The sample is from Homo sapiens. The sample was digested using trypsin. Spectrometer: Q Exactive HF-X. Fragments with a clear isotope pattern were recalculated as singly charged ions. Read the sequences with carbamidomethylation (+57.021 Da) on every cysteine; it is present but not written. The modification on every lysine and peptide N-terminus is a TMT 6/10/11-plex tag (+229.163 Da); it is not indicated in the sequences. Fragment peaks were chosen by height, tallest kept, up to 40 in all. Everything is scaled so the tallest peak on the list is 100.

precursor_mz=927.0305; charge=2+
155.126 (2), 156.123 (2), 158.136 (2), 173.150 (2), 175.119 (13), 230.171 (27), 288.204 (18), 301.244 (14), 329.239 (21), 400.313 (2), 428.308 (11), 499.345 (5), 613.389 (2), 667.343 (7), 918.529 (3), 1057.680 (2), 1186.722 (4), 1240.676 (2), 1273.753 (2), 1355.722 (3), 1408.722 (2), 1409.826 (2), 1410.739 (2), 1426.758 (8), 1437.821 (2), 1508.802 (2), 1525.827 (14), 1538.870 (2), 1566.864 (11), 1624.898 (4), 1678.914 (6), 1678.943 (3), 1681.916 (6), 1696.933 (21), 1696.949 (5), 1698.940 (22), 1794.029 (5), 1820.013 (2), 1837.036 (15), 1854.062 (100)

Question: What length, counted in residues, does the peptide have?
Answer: Its length is 12 residues.

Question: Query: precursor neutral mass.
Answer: Evaluating 2 × (m/z − 1.00728) gives 1852.046 Da.

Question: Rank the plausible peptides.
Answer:
1. VVANSKESYELR: firm, 99%

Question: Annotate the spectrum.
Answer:
| m/z | ion |
|---|---|
| 175.119 | y1 |
| 230.171 | whole tag |
| 288.204 | y2 |
| 301.244 | a1 |
| 329.239 | b1 |
| 400.313 | a2 |
| 428.308 | b2 |
| 499.345 | b3 |
| 613.389 | b4 |
| 667.343 | y5 |
| 1057.680 | b6 |
| 1186.722 | b7 |
| 1240.676 | y8 |
| 1273.753 | b8 |
| 1408.722 | y10-NH3 |
| 1678.943 | b11 |

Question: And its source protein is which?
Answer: Large ribosomal subunit protein eL22 (RPL22, P35268), residues 102 to 113.

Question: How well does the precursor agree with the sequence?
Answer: Compared with the calculated m/z (927.0303), the error amounts to +0.2 ppm.